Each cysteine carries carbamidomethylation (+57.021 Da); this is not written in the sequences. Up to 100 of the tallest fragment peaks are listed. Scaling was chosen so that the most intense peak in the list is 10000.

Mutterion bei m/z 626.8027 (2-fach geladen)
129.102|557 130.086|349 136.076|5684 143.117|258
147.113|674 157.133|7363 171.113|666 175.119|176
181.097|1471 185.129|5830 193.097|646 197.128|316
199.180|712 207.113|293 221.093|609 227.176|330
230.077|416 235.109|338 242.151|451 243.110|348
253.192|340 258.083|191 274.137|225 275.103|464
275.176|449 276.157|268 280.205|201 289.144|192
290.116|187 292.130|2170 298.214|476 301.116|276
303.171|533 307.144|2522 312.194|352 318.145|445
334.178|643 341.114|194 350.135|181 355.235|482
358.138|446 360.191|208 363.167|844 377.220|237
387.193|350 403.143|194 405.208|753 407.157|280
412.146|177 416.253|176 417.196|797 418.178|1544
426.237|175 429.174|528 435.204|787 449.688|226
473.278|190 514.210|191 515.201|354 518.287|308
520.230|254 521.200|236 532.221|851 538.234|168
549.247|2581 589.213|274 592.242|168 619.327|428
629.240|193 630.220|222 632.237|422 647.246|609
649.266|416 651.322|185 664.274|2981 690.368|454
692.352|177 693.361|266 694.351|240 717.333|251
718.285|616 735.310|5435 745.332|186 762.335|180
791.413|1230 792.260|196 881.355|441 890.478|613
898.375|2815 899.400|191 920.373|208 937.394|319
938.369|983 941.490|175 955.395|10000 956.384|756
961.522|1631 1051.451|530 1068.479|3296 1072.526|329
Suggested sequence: ALLGYADNQCK
Confidence: firm
Could also be: none
PTMs: only the fixed ones | Formula: C53H85N15O18S | Share of listed intensity explained: 77% | Bond coverage: 9 of 10 | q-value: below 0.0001 | Protein: Glyoxalase domain-containing protein 4 (Glod4, Q9CPV4) | Residues: 173-183 | Species: Mus musculus | Observed mass: 1251.591 Da
Peak annotations: 129.102: y1-H2O | 130.086: y1-NH3 | 136.076: immonium Y | 143.117: internal LG-CO | 147.113: y1 | 157.133: a2 | 171.113: internal LG | 185.129: b2 | 193.097: internal GY-CO | 199.180: internal LL-CO | 207.113: internal YA-CO | 221.093: internal GY | 227.176: internal LL | 230.077: internal DN | 235.109: internal YA | 243.110: internal NQ | 280.205: b3-H2O | 290.116: y2-NH3 | 292.130: internal GYA | 298.214: b3 | 301.116: internal ADN | 307.144: y2 | 334.178: internal LGY | 350.135: internal YAD | 355.235: b4 | 358.138: internal DNQ | 403.143: internal NQC | 407.157: internal GYAD | 417.196: y3-H2O | 418.178: y3-NH3 | 429.174: internal ADNQ | 435.204: y3 | 449.688: y7 2+ | 532.221: y4-NH3 | 549.247: y4 | 647.246: y5-NH3 | 664.274: y5 | 718.285: y6-NH3 | 735.310: y6 | 881.355: y7-NH3 | 898.375: y7 | 937.394: y8-H2O | 938.369: y8-NH3 | 955.395: y8 | 1051.451: y9-NH3 | 1068.479: y9

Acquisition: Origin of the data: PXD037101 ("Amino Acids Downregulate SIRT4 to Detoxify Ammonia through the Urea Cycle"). Source species: Mus musculus. Sample details: material: liver; extract: carbamyl-lysine peptide immunoenrichment. Cleavage enzyme: trypsin. The mass spectrometer used was Orbitrap Fusion Lumos, with HCD as the fragmentation method.